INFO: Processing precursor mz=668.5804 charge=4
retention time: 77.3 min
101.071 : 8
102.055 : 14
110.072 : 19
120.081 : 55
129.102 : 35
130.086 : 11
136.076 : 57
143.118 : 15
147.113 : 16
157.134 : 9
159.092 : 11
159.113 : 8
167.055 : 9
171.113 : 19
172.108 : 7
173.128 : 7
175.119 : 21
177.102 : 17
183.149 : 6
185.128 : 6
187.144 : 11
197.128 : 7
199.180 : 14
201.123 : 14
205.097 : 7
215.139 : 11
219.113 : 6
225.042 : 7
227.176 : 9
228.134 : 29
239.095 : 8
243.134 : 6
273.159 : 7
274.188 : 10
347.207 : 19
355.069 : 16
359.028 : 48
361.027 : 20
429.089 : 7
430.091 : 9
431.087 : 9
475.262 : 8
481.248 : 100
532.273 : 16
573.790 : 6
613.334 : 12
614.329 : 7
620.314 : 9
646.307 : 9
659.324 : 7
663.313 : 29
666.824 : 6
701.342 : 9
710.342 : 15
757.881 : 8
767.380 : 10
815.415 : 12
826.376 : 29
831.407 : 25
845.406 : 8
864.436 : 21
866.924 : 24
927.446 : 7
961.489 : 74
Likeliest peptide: GRPFGSVNPPHADSLEALYMEEVR
Estimated confidence: good, 90%
Calculated monoisotopic mass: 2670.2860 Da; Precursor mass error: +2.4 ppm; Bond coverage: 11 of 23; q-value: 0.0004; Precursor neutral mass: 2670.292 Da
What each peak is:
* 102.055 = Imm-E
* 110.072 = Imm-H
* 120.081 = Imm-F
* 136.076 = Imm-Y
* 175.119 = y1
* 274.188 = y2
* 532.273 = y4
* 573.790 = b11²⁺
* 663.313 = y5
* 666.824 = b13²⁺
* 701.342 = b14-H2O²⁺
* 710.342 = b14²⁺
* 757.881 = b15-H2O²⁺
* 815.415 = b8
* 826.376 = y6
* 831.407 = b16²⁺
* 866.924 = b17²⁺

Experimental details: Sample from Drosophila melanogaster. Proteolysis was carried out with trypsin. Tandem mass spectra were obtained on Q Exactive by means of HCD fragmentation.